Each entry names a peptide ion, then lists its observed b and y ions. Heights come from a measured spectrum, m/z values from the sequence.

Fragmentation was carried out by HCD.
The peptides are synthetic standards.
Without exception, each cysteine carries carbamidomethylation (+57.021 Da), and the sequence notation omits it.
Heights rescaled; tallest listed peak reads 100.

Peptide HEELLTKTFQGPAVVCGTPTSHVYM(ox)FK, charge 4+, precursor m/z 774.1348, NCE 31
147.113 / 38 <y1>
267.109 / 100 <b2>
294.181 / 27 <y2>
396.151 / 38 <b3>
420.707 / 5 <y6++>
441.217 / 15 <y3>
461.242 / 4 <b12+++>
464.223 / 11 <y7++>
476.759 / 12 <b8++>
509.235 / 56 <b4>
514.747 / 7 <y8++>
550.293 / 9 <b9++>
563.273 / 39 <y9++>
604.280 / 37 <y4>
622.320 / 56 <b5>
623.317 / 29 <b17+++>
642.833 / 19 <b11++>
703.348 / 24 <y5>
722.323 / 11 <y12++>
723.367 / 34 <b6>
726.878 / 38 <b13++>
776.412 / 36 <b14++>
840.407 / 17 <y6>
851.462 / 11 <b7>
862.435 / 7 <y23+++>
905.437 / 7 <y16++>
927.439 / 16 <y7>
934.472 / 17 <b17++>
1028.487 / 10 <y8>
1125.540 / 41 <y9>
1127.562 / 12 <b21++>
1284.658 / 14 <b11>
1443.640 / 8 <y12>

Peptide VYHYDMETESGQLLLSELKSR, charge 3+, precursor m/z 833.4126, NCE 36
175.119 / 33 <y1>
262.151 / 11 <y2>
360.206 / 9 <y6++>
390.246 / 15 <y3>
400.198 / 46 <b3>
503.330 / 33 <y4>
632.373 / 15 <y5>
678.288 / 14 <b5>
719.405 / 100 <y6>
809.329 / 15 <b6>
832.489 / 100 <y7>
938.371 / 24 <b7>
945.573 / 88 <y8>
1039.419 / 14 <b8>
1168.462 / 14 <b9>
1243.737 / 9 <y11>
1312.515 / 10 <b11>
1330.769 / 16 <y12>
1440.574 / 13 <b12>

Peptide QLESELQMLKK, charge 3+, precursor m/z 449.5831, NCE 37
147.113 / 66 <y1>
242.150 / 54 <b2>
275.208 / 100 <y2>
371.193 / 17 <b3>
380.741 / 14 <y6++>
388.292 / 51 <y3>
458.225 / 14 <b4>
488.778 / 9 <y8++>
519.332 / 91 <y4>
587.267 / 10 <b5>
647.391 / 47 <y5>
760.475 / 43 <y6>
889.518 / 11 <y7>
976.550 / 11 <y8>

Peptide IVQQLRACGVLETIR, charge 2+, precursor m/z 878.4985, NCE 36
175.119 / 100 <y1>
213.160 / 19 <b2>
288.203 / 11 <y2>
341.218 / 23 <b3>
389.251 / 44 <y3>
469.277 / 14 <b4>
513.779 / 5 <b9++>
518.293 / 5 <y4>
563.313 / 6 <b10++>
631.377 / 6 <y5>
738.462 / 12 <b6>
787.467 / 20 <y7>
821.956 / 5 <y14++>
947.498 / 25 <y8>
1018.535 / 56 <y9>
1026.551 / 7 <b9>
1125.620 / 31 <b10>
1238.704 / 17 <b11>
1367.746 / 21 <b12>
1468.794 / 12 <b13>

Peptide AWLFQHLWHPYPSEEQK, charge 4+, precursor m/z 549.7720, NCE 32
147.113 / 19 <y1>
258.124 / 77 <b2>
275.171 / 12 <y2>
359.174 / 16 <y6++>
371.208 / 4 <b3>
404.214 / 4 <y3>
407.210 / 2 <b9+++>
440.706 / 3 <y7++>
489.232 / 18 <y8++>
517.584 / 4 <y12+++>
533.257 / 4 <y4>
541.782 / 7 <b8++>
557.762 / 8 <y9++>
560.271 / 4 <y13+++>
609.293 / 16 <y14+++>
620.289 / 7 <y5>
646.988 / 45 <y15+++>
650.801 / 6 <y10++>
707.344 / 6 <y11++>
709.015 / 8 <y16+++>
717.341 / 100 <y6>
775.873 / 24 <y12++>
783.394 / 2 <b6>
839.902 / 9 <y13++>
880.405 / 7 <y7>
896.933 / 4 <b14++>
913.436 / 14 <y14++>
961.455 / 3 <b15++>
969.979 / 2 <y15++>
977.457 / 30 <y8>
1082.557 / 2 <b8>
1114.516 / 2 <y9>
1300.596 / 3 <y10>

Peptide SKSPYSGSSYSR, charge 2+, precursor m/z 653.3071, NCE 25
175.119 / 1 <y1>
216.134 / 70 <b2>
262.151 / 1 <y2>
303.166 / 42 <b3>
400.219 / 1 <b4>
425.214 / 1 <y3>
453.701 / 2 <y8++>
502.228 / 26 <y9++>
512.246 / 2 <y4>
545.744 / 45 <y10++>
563.282 / 2 <b5>
599.278 / 3 <y5>
609.791 / 5 <y11++>
650.314 / 3 <b6>
656.300 / 10 <y6>
743.332 / 16 <y7>
906.395 / 8 <y8>
1003.448 / 100 <y9>
1090.480 / 79 <y10>

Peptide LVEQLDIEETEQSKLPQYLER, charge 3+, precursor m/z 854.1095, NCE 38
175.119 / 20 <y1>
213.160 / 39 <b2>
304.162 / 6 <y2>
342.202 / 14 <b3>
403.214 / 3 <y6++>
417.246 / 7 <y3>
470.261 / 7 <b4>
567.319 / 1 <y9++>
580.309 / 12 <y4>
695.870 / 1 <y11++>
698.372 / 1 <b6>
708.367 / 5 <y5>
746.394 / 4 <y12++>
805.420 / 100 <y6>
810.915 / 3 <y13++>
875.436 / 3 <y14++>
918.504 / 28 <y7>
931.978 / 3 <y15++>
989.492 / 3 <y16++>
1046.034 / 1 <y17++>
1046.599 / 12 <y8>
1133.631 / 21 <y9>
1174.584 / 1 <y19++>
1261.690 / 11 <y10>
1390.733 / 8 <y11>
1491.780 / 10 <y12>
1620.823 / 5 <y13>
1749.865 / 4 <y14>
1977.976 / 1 <y16>

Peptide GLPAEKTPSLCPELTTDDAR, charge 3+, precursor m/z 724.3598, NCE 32
171.113 / 10 <b2>
175.119 / 12 <y1>
181.095 / 3 <y3++>
246.156 / 46 <y2>
268.166 / 4 <b3>
339.203 / 2 <b4>
361.183 / 12 <y3>
441.240 / 3 <b9++>
468.245 / 4 <b5>
476.210 / 6 <y4>
509.246 / 51 <y9++>
577.258 / 23 <y5>
589.261 / 12 <y10++>
678.305 / 58 <y6>
697.388 / 8 <b7>
737.846 / 4 <y13++>
791.389 / 41 <y7>
852.417 / 2 <y15++>
916.938 / 4 <y16++>
920.432 / 16 <y8>
952.457 / 4 <y17++>
994.557 / 6 <b10>
1000.983 / 6 <y18++>
1017.485 / 100 <y9>
1154.587 / 7 <b11>
1177.515 / 6 <y10>
1474.684 / 9 <y13>

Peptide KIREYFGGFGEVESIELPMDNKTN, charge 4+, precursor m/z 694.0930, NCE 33
133.061 / 90 <y1>
242.186 / 18 <b2>
362.203 / 9 <y3>
410.187 / 75 <y7++>
466.729 / 7 <y8++>
476.246 / 18 <y4>
578.301 / 15 <b10++>
591.273 / 28 <y5>
642.822 / 72 <b11++>
692.356 / 50 <b12++>
722.314 / 20 <y6>
756.878 / 38 <b13++>
800.394 / 67 <b14++>
819.367 / 100 <y7>
856.936 / 14 <b15++>
921.457 / 37 <b16++>

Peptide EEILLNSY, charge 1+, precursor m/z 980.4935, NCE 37
182.081 / 2 <y1>
259.092 / 100 <b2>
269.113 / 6 <y2>
372.177 / 43 <b3>
383.156 / 1 <y3>
485.261 / 5 <b4>

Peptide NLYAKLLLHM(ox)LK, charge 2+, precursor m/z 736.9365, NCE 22
147.113 / 15 <y1>
228.134 / 24 <b2>
260.197 / 18 <y2>
391.198 / 64 <b3>
407.232 / 19 <y3>
462.235 / 25 <b4>
544.291 / 82 <y4>
623.373 / 100 <y10++>
657.375 / 50 <y5>
663.884 / 86 <b11++>
703.414 / 26 <b6>
770.459 / 62 <y6>
816.498 / 30 <b7>
883.543 / 46 <y7>
1011.638 / 19 <y8>
1066.641 / 17 <b9>
1082.675 / 33 <y9>
1245.739 / 21 <y10>

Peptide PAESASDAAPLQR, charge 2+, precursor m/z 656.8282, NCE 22
169.097 / 42 <b2>
175.119 / 20 <y1>
298.140 / 54 <b3>
456.209 / 46 <b5>
513.314 / 100 <y4>
584.352 / 33 <y5>
655.389 / 43 <y6>
658.268 / 47 <b7>
770.416 / 29 <y7>
800.342 / 52 <b9>
857.448 / 71 <y8>
928.485 / 28 <y9>
1015.517 / 33 <y10>
1144.559 / 20 <y11>

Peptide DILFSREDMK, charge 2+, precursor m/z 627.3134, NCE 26
147.113 / 20 <y1>
229.118 / 22 <b2>
278.153 / 69 <y2>
342.202 / 14 <b3>
513.258 / 32 <y8++>
569.800 / 22 <y9++>
765.356 / 16 <y6>
861.446 / 4 <b7>
912.424 / 30 <y7>
976.473 / 100 <b8>
1025.508 / 25 <y8>
1107.514 / 15 <b9>